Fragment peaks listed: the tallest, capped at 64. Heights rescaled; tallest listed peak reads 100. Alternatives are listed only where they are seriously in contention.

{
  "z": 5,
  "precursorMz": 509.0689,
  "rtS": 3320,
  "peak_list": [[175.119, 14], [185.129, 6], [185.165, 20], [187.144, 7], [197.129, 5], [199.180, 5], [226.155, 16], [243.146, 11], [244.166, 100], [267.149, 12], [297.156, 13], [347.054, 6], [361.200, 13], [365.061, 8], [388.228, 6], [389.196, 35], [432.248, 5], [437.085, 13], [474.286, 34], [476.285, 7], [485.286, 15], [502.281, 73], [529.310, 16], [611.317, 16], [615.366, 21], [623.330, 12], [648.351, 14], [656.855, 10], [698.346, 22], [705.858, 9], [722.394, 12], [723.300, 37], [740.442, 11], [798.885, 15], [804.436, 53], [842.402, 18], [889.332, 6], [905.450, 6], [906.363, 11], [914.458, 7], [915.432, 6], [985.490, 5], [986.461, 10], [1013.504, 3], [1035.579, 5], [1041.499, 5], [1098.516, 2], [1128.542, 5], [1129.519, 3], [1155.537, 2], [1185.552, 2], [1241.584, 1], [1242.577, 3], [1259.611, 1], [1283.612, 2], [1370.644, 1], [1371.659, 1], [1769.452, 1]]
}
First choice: RTMIISPERLDPFADGGKTPDPK
Conf.: 0.90
Chemical formula: C111H181N31O35S; Precursor mass error: +0.9 ppm; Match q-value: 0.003; Organism: Mus musculus; Order not shown by the fragments: R1-M3, S6-D11, P12-F13, G16-D21, P22-K23
Peak labels:
* 244.17 = y_2
* 502.28 = b_4
* 389.20 = b_3
* 474.29 = a_4
* 615.37 = b_5
* 226.16 = y_2-H2O
* 611.32 = internal PERLD
* 361.20 = a_3
* 267.15 = y_8+++
* 243.15 = internal GGK
* 656.86 = b_11++
* 914.46 = y_9
* 985.49 = y_10

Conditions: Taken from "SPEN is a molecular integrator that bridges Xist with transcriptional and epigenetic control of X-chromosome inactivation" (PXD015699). organism=Mus musculus. Sample conditions: material: nuclear extract; extract: GFP-trap immunoprecipitate. Proteins were proteolysed with trypsin. Instrument: Q Exactive HF-X (fragmentation by HCD).